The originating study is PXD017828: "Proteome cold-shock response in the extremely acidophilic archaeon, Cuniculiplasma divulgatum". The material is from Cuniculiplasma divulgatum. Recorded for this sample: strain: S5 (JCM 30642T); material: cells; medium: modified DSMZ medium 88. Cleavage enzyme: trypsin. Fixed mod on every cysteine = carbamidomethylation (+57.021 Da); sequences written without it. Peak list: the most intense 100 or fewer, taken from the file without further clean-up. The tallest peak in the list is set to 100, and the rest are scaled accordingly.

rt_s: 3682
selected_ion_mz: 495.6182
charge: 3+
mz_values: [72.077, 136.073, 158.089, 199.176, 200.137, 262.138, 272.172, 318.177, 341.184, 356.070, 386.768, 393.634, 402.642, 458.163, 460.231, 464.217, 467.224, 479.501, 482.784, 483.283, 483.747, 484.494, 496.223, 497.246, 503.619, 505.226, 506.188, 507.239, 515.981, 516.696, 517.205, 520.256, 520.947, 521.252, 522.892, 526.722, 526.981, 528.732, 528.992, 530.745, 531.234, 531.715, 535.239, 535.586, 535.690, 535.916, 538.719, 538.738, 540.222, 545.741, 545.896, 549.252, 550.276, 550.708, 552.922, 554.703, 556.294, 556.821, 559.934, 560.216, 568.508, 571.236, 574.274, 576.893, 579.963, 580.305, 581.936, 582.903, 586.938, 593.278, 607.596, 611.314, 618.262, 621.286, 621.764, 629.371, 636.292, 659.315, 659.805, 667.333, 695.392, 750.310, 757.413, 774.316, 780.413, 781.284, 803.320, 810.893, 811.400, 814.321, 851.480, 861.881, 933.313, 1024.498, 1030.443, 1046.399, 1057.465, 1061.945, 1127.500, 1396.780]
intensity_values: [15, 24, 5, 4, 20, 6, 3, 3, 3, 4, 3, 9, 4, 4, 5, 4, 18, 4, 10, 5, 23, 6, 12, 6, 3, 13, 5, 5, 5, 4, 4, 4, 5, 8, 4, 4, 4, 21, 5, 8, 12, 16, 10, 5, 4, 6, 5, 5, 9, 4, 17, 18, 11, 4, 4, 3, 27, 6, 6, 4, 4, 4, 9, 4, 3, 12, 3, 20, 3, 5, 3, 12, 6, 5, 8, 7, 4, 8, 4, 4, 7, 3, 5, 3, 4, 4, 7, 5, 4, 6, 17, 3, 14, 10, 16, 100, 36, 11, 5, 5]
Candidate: KDASEILVNIINR, 0.90
Chemical formula: C64H113N19O21
Mass error: -2.1 ppm
Protein: Transcription termination factor FttA (fttA, A0A1N5UWI3)
Protein positions: 395-407
Organism: Cuniculiplasma divulgatum
Fragment ions:
158.089 → b3++
531.234 → b5
629.371 → y5
757.413 → b7